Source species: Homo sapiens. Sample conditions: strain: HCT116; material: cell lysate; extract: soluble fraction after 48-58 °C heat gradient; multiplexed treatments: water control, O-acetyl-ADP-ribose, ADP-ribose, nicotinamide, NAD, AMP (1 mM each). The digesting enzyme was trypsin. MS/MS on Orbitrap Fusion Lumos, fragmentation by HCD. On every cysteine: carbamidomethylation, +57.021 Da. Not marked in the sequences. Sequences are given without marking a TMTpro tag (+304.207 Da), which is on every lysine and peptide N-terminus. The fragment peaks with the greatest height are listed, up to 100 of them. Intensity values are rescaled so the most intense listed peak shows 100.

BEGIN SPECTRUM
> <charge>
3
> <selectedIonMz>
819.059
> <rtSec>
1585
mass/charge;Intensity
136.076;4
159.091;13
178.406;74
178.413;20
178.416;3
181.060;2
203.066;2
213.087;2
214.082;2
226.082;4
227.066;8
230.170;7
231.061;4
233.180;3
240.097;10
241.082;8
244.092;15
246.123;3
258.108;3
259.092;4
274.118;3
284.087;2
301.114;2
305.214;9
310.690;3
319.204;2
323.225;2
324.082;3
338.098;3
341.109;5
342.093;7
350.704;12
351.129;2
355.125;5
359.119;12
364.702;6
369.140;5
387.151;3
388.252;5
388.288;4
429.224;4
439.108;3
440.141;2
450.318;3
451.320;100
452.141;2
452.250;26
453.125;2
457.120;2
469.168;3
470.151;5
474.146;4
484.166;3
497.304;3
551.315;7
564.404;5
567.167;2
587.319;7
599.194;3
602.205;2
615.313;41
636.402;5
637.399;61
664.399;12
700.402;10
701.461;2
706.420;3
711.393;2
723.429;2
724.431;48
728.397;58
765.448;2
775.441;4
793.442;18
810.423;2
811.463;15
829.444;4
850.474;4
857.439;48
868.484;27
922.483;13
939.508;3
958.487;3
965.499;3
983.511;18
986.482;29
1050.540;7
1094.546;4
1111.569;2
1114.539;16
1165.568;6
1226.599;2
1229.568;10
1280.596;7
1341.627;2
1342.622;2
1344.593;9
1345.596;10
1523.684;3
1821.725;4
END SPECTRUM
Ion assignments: 451.32 y1 | 637.40 y2 | 728.40 b3 | 724.43 y3 | 857.44 b4 | 615.31 b2 | 986.48 b5 | 868.48 y5 | 452.25 b1 | 793.44 b4-CH4SO | 983.51 y6 | 1114.54 b6 | 811.46 y4 | 244.09 internal QD | 159.09 imm W | 922.48 b5-CH4SO | 359.12 internal QDD | 664.40 b3-CH4SO | 1229.57 b7 | 700.40 a3 | 240.10 internal EQ-H2O | 1345.60 b8 13C | 305.21 whole tag | 1344.59 b8 | 241.08 internal EE-H2O | 1050.54 b6-CH4SO | 551.32 b2-CH4SO | 1280.60 b8-CH4SO | 587.32 a2 | 1165.57 b7-CH4SO | 369.14 internal EEQ-H2O | 259.09 internal EE | 474.15 internal DDQD | 231.06 internal DD | 136.08 imm Y | 829.44 a4 | 1094.55 y7-NH3 | 850.47 y5-H2O | 958.49 a5 | 706.42 y3-H2O | 274.12 internal SW | 258.11 internal EQ | 965.50 y6-H2O | 310.69 y2-NH3²⁺ | 246.12 internal SW-CO | 387.15 internal EEQ | 1523.68 b10-CH4SO | 319.20 y2²⁺ | 1226.60 y8 | 1111.57 y7 | 1342.62 y9 13C | 1341.63 y9 | 301.11 internal QDG | 203.07 internal DD-CO
Proposed sequence: M(+15.99)YIEEQDDQDGSSWK, probability 0.99
Molecular formula: C93[13C]14H161N21[15N]4O38S; Monoisotopic mass: 2454.1506 Da; Intensity explained: 75%; Cleavages seen: 14 of 14; Taxon: Homo sapiens; Observed mass: 2454.155 Da; Stretches of unproven order: none